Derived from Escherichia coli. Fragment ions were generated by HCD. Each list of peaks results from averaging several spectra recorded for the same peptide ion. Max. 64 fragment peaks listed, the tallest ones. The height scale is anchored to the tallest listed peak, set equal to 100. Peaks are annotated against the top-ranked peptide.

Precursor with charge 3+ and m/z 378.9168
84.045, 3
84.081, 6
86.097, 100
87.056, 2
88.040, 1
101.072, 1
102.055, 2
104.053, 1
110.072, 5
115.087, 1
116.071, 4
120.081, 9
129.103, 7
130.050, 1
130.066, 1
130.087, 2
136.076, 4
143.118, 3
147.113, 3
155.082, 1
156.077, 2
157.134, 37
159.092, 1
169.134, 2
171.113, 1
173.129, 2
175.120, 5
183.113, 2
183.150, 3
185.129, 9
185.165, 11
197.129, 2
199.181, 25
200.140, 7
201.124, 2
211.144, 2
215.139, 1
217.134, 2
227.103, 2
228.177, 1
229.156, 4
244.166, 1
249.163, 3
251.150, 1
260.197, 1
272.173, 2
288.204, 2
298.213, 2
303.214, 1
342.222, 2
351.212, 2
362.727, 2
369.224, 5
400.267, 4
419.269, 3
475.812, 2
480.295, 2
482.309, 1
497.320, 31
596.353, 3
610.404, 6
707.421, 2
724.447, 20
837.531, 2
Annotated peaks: 147.113 (y1) | 303.214 (y2) | 400.267 (y3) | 497.320 (y4) | 249.163 (y4 2+) | 610.404 (y5) | 724.447 (y6) | 362.727 (y6 2+) | 837.531 (y7) | 419.269 (y7 2+) | 475.812 (y8 2+) | 185.129 (b2) | 298.213 (b3) | 129.103 (y1-H2O) | 130.087 (y1-NH3) | 480.295 (y4-NH3) | 707.421 (y6-NH3) | 157.134 (a2) | 183.150 (internal LP-CO) | 211.144 (internal LP) | 351.212 (internal PPR) | 84.081 (imm. K-NH3) | 86.097 (imm. L/I) | 87.056 (imm. N)
Best match: ALLINLPPRK [99%]
Formula: C53H95N15O12 | Matched intensity: 67% | Cleavages seen: 8 of 9 | Order not fixed by the main ion series: A1-L2